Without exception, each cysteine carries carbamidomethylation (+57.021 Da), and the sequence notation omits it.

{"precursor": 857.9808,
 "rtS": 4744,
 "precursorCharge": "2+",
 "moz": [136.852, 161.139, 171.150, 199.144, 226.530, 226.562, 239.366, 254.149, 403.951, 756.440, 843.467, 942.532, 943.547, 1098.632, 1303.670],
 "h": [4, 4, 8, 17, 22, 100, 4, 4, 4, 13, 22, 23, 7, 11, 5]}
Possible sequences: {"VVITGM(+15.99)GVVSPLGNSIR": 0.90}
PTMs: oxidation on M6
Mass error: +1.3 ppm
Matched intensity: 38%
Bond coverage: 5 of 16
Protein: 3-oxoacyl-[acyl-carrier-protein] synthase 2 (SAMN02745226_00606, A0A1M7S6Z7)
Stretches of unproven order: I3-M6, G7-V8, P11-R17
Labelled peaks: 942.532: y9, 843.467: y8, 199.144: b2, 756.440: y7, 1098.632: y11, 171.150: a2

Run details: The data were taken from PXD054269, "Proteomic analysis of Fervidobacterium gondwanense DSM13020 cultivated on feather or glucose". Taxonomy: Fervidobacterium gondwanense DSM 13020. Sample conditions: strain: DSM 13020; genome: CP126501. Enzyme used for proteolysis: trypsin. These spectra were measured on Orbitrap Exploris 480.